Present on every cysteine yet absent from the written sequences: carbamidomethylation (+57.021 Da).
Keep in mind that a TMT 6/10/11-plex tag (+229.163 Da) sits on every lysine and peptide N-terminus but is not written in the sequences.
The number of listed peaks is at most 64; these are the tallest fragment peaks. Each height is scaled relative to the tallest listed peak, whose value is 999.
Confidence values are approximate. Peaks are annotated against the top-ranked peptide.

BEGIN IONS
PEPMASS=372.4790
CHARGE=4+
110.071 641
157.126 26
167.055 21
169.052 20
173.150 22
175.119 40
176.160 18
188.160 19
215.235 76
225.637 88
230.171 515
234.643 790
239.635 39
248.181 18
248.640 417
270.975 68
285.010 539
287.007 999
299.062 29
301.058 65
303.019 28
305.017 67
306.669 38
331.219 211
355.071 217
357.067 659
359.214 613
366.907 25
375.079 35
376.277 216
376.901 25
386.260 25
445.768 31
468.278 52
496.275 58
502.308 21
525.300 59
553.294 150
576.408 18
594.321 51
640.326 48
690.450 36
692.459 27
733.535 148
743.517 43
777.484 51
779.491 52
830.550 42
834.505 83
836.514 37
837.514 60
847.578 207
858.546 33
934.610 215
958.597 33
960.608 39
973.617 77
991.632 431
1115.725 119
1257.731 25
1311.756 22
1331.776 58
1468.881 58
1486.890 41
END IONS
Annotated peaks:
376.28 → y_1
733.54 → y_2
847.58 → y_3
934.61 → y_4
991.63 → y_5
331.22 → y_5³⁺
376.90 → y_6³⁺
359.21 → b_1
496.28 → b_2
248.64 → b_2²⁺
553.29 → b_3
640.33 → b_4
830.55 → y_3-NH3
973.62 → y_5-H2O
239.64 → b_2-H2O²⁺
468.28 → a_2
525.30 → a_3
1486.89 → precursor
110.07 → imm H
230.17 → whole tag
Proposed sequence: EHGSNKK (near certain)
Molecular formula: C56[13C]12H114N15[15N]3O18
Precursor mass error: -0.2 ppm
Explained intensity: 47%
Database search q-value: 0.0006
From protein: ATP-dependent RNA helicase A (DHX9, Q08211)
Location: 230-236
Organism: Homo sapiens

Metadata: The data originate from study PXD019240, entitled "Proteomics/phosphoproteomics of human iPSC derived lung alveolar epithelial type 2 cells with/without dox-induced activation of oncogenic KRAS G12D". The sample is from Homo sapiens. Conditions of this sample: strain: iPSC line with NKX2-1 GFP and SFTPC tdTomato reporters; material: iPSC-derived alveolar epithelial type 2 cells; genotype: doxycycline-inducible KRAS G12D in AAVS1; extract: whole proteome; tmt mix: doxycycline vs vehicle. Proteins were cut into peptides with trypsin. The peptides were measured on Q Exactive HF-X. Where isotope peaks gave a fragment's charge, it was converted to its singly charged m/z.